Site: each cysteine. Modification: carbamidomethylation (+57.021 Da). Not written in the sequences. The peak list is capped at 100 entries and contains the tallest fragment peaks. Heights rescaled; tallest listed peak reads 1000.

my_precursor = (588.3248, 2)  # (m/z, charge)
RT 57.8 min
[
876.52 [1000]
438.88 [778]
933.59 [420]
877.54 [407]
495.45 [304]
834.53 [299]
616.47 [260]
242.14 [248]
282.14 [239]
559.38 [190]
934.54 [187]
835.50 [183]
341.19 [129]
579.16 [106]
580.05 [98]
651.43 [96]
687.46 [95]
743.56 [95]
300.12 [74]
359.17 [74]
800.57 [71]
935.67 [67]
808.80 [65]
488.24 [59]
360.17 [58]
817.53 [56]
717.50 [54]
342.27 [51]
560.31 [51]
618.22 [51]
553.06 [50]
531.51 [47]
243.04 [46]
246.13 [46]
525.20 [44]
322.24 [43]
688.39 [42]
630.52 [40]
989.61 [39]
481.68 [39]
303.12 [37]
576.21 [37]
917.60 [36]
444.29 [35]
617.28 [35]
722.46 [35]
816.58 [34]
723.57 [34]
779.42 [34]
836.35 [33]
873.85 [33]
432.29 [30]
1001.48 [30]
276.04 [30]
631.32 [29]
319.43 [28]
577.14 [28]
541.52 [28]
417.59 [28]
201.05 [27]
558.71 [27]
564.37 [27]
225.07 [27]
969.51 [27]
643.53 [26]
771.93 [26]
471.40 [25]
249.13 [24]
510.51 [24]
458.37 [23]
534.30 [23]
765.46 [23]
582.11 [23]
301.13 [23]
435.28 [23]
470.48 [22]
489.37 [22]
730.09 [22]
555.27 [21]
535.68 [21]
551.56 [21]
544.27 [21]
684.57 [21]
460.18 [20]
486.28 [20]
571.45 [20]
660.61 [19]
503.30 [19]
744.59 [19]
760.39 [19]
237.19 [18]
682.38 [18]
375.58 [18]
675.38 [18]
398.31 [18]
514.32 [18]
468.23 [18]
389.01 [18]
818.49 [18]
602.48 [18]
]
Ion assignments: b3-H2O 282.14; b3 300.12; y2 322.24; y3 435.28; y8 2+ 438.88; y9 2+ 495.45; b6 525.20; y4 564.37; precursor-H2O 2+ 579.16; y5 651.43; y6 722.46; y7 779.42; y8 876.52; y8 M+1 877.54; y9 989.61; b10 1001.48
Call: VSLPGASELFR, 99%
Modifications: none | Monoisotopic mass: 1174.6346 Da | Error: +0.4 ppm | Bond coverage: 9 of 10 | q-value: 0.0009 | Protein match: Uncharacterized protein (H641_02508, U1GLR4) | Precursor neutral mass: 1174.635 Da

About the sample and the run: Source organism: Cutibacterium granulosum DSM 20700. Enzyme used for proteolysis: trypsin. Spectra were acquired by CID fragmentation; the instrument was Orbitrap Fusion Lumos. Low-resolution MS/MS; allow 0.5 m/z on fragment masses.